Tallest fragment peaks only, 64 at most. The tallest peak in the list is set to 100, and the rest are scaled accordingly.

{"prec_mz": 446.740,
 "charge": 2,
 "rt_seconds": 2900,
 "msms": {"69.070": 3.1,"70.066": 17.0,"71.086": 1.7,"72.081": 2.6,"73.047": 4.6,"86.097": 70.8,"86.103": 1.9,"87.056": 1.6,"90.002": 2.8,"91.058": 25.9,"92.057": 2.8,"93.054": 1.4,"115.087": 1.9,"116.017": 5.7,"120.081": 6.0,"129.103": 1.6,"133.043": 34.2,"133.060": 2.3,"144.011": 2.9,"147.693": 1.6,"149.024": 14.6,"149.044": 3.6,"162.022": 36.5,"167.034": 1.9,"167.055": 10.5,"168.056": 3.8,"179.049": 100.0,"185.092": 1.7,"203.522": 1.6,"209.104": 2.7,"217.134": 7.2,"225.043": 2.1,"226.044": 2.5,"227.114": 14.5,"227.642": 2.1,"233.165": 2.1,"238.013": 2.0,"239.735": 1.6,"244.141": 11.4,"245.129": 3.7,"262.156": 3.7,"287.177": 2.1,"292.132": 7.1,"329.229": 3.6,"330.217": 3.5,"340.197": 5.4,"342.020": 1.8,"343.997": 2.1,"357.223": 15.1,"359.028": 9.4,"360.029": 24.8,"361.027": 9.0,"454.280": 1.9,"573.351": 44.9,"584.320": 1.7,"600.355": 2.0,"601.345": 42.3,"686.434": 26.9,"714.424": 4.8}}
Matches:
* SRLPFIC[Carbamidomethyl] (fairly high)
Modifications: carbamidomethylation on C7
Chemical formula: C40H65N11O10S
Calculated monoisotopic mass: 891.4637 Da
Matched intensity: 67%
Bonds covered: 5 of 6
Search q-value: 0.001
Specificity: one end was not made by the enzyme
Assigned peaks: y1 179.05; y2 292.13; b2 244.14; b3 357.22; b4 454.28; b4^2+ 227.64; b5 601.35; b6 714.42; b2-NH3 227.11; b3-NH3 340.20; b5-NH3 584.32; a3 329.23; a5 573.35; a6 686.43; internal-PF-CO 217.13; internal-PF 245.13; imm(P) 70.07; imm(L/I) 86.10; imm(F) 120.08; imm(C(cam)) 133.04

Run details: The specimen is from Rattus rattus. Exploratory bottom-up proteomics of rat limb bones to see how post-mortem conditions affect bone protein decay over short forensic timescales. Whole carcasses and excised fleshed limbs were exposed on a plastic surface, and defleshed bones were buried in soil. Samples were retrieved at intervals over 28 weeks, with 0-week controls. The sample: material: limb bone; extract: acid-insoluble guanidine hydrochloride extract. The digest was prepared with trypsin. Spectra from Q Exactive HF.